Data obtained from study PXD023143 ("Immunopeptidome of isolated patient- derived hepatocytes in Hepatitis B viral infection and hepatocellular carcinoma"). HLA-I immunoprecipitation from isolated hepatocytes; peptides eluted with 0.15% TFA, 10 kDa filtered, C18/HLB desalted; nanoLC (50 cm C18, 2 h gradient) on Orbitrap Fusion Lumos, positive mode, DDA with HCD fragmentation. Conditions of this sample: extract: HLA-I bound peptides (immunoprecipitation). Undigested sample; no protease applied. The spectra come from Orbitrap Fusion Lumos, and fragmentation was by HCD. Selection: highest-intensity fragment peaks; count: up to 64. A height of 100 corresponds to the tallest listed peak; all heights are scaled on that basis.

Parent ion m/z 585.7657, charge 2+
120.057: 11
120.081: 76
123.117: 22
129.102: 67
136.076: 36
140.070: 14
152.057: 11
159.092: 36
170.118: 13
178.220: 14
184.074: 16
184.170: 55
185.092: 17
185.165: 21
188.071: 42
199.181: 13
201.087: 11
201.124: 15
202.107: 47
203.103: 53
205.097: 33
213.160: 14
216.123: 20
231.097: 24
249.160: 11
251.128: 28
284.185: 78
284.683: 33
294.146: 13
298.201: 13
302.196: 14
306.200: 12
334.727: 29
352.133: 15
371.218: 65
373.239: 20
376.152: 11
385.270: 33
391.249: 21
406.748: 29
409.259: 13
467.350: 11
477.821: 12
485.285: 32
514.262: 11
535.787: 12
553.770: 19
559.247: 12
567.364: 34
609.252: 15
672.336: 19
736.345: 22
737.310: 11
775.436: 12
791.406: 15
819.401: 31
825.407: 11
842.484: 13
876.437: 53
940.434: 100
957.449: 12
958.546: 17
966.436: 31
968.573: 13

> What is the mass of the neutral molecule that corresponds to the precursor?
From (m/z − 1.00728) × 2 we get 1169.517 Da.

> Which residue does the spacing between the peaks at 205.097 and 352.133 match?
The interval measures 147.036 and matches methionine (M) with oxidation, residue mass 147.035.

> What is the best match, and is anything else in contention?
TEDGRLFM(+15.99)W (0.99)

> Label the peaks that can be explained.
y1 205.097; y2 352.133; y6 825.407; y7 940.434; b2 231.097; b5 559.247; b6 672.336; b7 819.401; b8 966.436; y7-64 876.437; a2 203.103; a7 791.406; parent-64^2+ 553.770; immonium F 120.081; immonium W 159.092

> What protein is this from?
X-linked retinitis pigmentosa GTPase regulator (RPGR, Q92834), residues 156 to 164.

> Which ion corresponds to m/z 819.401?
That peak, m/z 819.401, is b7: the first 7 residues (TEDGRLF), charge 1+.

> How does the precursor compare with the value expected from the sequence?
Using the theoretical m/z of 585.7660, one obtains an error of -0.6 ppm.